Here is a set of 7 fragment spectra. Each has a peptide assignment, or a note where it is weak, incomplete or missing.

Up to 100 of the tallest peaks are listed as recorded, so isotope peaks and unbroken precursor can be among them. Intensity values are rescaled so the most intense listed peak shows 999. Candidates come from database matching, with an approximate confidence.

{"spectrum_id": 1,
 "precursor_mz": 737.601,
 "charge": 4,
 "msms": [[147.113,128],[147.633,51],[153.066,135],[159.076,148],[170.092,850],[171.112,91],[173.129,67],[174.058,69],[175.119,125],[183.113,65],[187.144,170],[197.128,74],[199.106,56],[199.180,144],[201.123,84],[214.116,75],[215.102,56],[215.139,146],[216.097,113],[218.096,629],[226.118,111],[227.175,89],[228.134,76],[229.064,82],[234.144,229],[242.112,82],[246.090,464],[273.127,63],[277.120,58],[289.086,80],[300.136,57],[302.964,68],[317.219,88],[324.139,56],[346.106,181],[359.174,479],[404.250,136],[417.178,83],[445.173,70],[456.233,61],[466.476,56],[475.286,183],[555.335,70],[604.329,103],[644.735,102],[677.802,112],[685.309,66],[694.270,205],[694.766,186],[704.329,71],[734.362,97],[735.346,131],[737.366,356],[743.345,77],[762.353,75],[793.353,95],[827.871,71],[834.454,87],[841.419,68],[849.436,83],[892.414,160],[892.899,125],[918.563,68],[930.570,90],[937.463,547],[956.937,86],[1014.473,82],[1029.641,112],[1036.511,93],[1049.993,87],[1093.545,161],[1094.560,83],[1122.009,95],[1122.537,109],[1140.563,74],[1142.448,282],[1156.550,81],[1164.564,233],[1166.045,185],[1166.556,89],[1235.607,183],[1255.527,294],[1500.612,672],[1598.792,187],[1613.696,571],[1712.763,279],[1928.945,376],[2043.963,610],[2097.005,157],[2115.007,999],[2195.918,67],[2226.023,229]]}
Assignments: none
Potential peptides: unknown

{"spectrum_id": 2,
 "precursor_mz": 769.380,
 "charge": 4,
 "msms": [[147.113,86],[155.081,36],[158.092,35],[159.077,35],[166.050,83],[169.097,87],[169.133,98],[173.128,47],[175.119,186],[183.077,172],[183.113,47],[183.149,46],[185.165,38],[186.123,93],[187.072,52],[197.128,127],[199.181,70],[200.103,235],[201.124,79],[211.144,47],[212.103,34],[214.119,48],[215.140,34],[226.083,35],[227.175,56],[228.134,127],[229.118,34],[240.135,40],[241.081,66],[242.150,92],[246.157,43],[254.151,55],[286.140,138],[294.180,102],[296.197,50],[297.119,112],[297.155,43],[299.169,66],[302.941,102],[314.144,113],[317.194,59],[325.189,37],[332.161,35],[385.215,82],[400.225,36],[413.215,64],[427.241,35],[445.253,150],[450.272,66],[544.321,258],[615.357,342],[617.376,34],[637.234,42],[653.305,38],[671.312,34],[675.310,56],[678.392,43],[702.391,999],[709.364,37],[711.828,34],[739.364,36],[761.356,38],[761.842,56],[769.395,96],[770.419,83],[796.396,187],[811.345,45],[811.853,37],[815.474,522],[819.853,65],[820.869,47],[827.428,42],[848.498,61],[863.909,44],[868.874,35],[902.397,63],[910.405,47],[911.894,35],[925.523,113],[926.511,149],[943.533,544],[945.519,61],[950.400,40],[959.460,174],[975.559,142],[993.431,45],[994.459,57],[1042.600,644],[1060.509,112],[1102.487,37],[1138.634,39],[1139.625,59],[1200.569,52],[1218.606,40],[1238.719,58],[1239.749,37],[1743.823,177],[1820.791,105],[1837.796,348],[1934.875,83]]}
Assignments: none
Potential peptides: no reliable match

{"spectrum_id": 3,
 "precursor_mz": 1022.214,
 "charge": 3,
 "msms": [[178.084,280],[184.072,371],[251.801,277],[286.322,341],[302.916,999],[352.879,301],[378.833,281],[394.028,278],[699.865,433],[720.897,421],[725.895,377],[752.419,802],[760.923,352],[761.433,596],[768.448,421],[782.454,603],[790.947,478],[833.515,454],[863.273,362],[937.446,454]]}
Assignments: none
Potential peptides: no confident match

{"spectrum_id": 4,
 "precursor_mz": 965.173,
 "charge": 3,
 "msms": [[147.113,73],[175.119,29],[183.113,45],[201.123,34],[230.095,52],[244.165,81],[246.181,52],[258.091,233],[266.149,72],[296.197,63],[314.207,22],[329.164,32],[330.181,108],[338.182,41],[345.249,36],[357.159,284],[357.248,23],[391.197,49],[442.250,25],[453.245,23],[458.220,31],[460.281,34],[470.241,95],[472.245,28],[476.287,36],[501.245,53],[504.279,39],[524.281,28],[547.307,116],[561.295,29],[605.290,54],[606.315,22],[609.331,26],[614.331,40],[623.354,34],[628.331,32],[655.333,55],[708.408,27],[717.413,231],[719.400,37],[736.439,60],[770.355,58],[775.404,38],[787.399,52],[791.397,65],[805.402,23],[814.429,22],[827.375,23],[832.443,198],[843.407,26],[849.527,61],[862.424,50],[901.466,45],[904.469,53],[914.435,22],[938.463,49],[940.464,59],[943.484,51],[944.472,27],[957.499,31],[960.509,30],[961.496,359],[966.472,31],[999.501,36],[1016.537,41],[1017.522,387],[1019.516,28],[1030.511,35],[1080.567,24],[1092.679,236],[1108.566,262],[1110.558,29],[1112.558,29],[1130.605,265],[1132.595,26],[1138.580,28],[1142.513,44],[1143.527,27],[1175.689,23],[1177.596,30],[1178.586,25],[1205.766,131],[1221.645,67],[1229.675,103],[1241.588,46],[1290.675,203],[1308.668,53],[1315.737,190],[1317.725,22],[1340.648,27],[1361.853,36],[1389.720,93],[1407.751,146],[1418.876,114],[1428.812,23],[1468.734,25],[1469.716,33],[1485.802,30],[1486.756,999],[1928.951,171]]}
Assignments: none
Potential peptides: not identified

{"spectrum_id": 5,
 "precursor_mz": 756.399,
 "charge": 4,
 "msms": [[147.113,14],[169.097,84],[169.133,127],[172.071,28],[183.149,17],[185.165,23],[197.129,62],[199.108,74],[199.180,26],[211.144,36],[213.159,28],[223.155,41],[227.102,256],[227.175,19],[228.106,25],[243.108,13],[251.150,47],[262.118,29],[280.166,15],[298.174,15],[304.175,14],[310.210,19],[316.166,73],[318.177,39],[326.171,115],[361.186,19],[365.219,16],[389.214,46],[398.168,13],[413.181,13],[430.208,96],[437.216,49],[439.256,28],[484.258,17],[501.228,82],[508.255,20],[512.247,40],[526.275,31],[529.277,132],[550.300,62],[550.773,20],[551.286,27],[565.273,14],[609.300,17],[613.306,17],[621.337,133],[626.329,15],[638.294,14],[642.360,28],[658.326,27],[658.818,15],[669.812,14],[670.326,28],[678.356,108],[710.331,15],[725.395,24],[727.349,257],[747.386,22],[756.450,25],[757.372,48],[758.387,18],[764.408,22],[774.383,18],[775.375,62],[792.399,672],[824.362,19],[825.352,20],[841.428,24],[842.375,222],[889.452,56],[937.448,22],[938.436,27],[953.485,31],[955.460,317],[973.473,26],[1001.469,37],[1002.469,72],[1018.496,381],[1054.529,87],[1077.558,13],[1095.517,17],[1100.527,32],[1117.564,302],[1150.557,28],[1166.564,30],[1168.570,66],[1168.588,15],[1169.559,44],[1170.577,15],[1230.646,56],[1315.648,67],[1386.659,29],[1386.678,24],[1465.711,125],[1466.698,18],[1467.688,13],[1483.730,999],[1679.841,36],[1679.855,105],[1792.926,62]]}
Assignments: 147.113 -> y(1), 318.177 -> y(3), 389.214 -> y(4), 526.275 -> y(5), 613.306 -> y(6), 670.326 -> y(7), 727.349 -> y(8), 251.150 -> b(2), 437.216 -> b(4), 550.300 -> b(5), 621.337 -> b(6), 678.356 -> b(7), 792.399 -> b(8), 889.452 -> b(9), 1018.496 -> b(10), 1117.564 -> b(11), 1230.646 -> b(12), 824.362 -> y(9)-NH3, 937.448 -> y(10)-NH3, 1150.557 -> y(12)-NH3, 1465.711 -> y(15)-NH3, 304.175 -> b(3)-H2O, 774.383 -> b(8)-H2O, 775.375 -> b(8)-NH3, 1001.469 -> b(10)-NH3, 1100.527 -> b(11)-NH3, 550.773 -> b(11)-NH3^2+, 223.155 -> a(2), 764.408 -> a(8), 169.097 -> PA internal, 169.133 -> PV-CO internal, 172.071 -> GN internal, 183.149 -> LP-CO internal, 185.165 -> VI-CO internal, 197.129 -> PV internal, 199.108 -> PE-CO internal, 199.180 -> IL-CO internal, 211.144 -> LP internal, 213.159 -> VI internal, 227.102 -> PE internal, 227.175 -> IL internal, 243.108 -> AGN internal, 262.118 -> FN internal, 310.210 -> LPV internal, 316.166 -> PAF internal, 326.171 -> PEV internal, 361.186 -> FNV internal, 365.219 -> PVPA internal, 398.168 -> GNPE internal, 430.208 -> PAFN internal, 439.256 -> PEVI internal, 529.277 -> PAFNV internal, 626.329 -> PVPAFN internal, 642.360 -> PAFNVI internal, 228.106 -> PE internal iso1, 1002.469 -> b(10)-NH3 iso1
Potential peptides:
1) HIADLAGNPEVILPVPAFNVINGGSHAGNK selected as M+1 (90%)
Calculated mass: 3020.5832 Da
Residues the ladder does not order: H1-I2, A3-D4, L13-N22, G28-N29

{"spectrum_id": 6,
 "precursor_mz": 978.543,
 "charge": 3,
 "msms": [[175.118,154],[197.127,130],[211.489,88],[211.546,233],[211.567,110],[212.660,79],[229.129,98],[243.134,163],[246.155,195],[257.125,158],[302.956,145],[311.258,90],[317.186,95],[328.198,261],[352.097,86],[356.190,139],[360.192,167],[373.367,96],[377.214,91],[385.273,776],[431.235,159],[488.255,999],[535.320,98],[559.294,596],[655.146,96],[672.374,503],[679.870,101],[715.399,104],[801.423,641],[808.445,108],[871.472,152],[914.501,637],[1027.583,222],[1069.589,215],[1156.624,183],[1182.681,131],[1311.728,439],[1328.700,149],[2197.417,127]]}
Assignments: none
Potential peptides: none found

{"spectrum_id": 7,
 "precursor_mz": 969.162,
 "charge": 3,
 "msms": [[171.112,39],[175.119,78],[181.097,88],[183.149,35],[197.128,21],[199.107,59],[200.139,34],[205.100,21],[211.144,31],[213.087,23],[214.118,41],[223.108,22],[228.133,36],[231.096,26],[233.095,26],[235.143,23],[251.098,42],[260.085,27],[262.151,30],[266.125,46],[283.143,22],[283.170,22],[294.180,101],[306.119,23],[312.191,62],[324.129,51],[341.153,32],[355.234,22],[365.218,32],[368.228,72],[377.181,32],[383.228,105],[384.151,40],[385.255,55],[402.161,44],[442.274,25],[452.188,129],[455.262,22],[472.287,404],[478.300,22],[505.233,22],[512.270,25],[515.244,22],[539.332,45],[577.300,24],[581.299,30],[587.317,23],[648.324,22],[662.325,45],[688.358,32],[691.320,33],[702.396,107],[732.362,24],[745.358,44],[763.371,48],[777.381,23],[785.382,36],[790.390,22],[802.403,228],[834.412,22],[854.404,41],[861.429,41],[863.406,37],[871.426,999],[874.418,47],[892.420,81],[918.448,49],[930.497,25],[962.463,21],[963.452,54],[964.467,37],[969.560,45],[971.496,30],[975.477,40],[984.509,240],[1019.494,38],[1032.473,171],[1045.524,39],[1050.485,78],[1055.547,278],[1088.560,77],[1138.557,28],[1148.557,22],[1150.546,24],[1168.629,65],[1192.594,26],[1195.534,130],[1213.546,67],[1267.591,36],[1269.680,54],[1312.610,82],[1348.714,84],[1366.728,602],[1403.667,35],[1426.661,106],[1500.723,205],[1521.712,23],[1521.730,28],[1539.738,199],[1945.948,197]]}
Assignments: none
Potential peptides: no confident match

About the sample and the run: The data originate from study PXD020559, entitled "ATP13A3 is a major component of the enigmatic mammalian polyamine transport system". Source organism: Cricetulus griseus. The proteins had been digested by trypsin. Instrument used: Q Exactive HF. The software merged each recognised isotope cluster into one peak at charge 1.